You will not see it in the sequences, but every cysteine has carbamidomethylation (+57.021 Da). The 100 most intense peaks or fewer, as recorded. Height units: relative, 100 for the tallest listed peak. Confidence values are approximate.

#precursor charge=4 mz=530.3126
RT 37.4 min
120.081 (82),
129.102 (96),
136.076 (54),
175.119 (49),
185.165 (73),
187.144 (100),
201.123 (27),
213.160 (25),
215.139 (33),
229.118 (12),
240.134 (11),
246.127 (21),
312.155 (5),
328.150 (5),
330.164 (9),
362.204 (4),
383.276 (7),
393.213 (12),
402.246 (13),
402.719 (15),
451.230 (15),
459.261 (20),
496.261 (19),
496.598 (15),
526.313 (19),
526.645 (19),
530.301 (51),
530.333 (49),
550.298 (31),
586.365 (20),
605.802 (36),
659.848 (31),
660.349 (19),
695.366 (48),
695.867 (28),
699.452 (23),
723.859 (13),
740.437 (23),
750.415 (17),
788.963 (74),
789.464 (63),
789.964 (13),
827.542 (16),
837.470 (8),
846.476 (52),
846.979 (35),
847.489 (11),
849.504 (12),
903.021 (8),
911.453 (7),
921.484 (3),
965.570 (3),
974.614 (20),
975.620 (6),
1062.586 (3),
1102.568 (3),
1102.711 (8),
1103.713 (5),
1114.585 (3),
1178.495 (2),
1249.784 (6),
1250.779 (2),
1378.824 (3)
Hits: {"VLTIDPTEFKFKLALINR": "99%"}
Mods: none; Precursor error: -1.7 ppm; Share of listed intensity explained: 56%; Backbone bonds with an ion: 14 of 17; Protein match: Coatomer subunit alpha (COPA, P53621); Protein positions: 589-606; Species: Homo sapiens; Order taken from the database: V1-L2, A14-L15, I16-N17
Fragment matches: 175.12 y_1; 402.25 y_3; 586.37 y_5; 699.45 y_6; 827.54 y_7; 974.61 y_8; 1102.71 y_9; 1249.78 y_10; 1378.82 y_11; 740.44 y_12 2+; 788.96 y_13 2+; 526.31 y_13 3+; 846.48 y_14 2+; 903.02 y_15 2+; 213.16 b_2; 837.47 y_14-H2O 2+; 185.17 a_2; 187.14 int LT-CO; 201.12 int ID-CO; 215.14 int LT; 229.12 int ID; 312.16 int TID-H2O; 328.15 int PTE; 330.16 int TID; 120.08 imm F; 526.65 y_13 3+ iso1; 789.46 y_13 2+ iso1; 789.96 y_13 2+ iso2; 846.98 y_14 2+ iso1; 975.62 y_8 iso1; 1103.71 y_9 iso1; 1250.78 y_10 iso1

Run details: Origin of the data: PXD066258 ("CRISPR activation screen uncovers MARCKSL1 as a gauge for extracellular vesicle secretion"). The sample material stems from Homo sapiens. Proteolysis: trypsin. Fragmented by HCD.